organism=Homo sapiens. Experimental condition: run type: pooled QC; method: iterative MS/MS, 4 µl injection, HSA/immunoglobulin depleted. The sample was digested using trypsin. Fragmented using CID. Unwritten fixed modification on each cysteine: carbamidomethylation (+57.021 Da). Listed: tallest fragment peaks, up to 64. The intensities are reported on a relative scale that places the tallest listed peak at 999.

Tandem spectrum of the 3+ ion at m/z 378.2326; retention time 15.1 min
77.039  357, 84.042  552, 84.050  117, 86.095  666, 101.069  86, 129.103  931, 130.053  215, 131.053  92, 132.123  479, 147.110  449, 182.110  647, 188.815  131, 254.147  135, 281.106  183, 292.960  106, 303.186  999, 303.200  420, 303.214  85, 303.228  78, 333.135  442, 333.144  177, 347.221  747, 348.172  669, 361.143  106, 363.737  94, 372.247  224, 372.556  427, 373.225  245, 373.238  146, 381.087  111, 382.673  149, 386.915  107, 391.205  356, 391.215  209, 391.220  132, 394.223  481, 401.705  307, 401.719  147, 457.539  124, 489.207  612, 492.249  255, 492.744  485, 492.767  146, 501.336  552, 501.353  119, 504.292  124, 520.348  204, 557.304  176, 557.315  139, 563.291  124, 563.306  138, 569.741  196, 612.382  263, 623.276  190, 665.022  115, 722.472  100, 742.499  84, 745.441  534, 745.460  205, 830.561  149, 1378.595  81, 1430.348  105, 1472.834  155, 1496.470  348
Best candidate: (+26)-VQHIQLLQK
Estimated probability: 80%
Annotated peaks: 86.095 = Imm-L/I | 101.069 = Imm-Q | 129.103 = y1-H2O+ | 254.147 = b2+ | 372.556 = precursor-NH3+++ | 373.225 = b6++ | 391.205 = b3+ | 501.336 = y4+ | 504.292 = b4+ | 612.382 = y5-NH3+ | 745.441 = b6+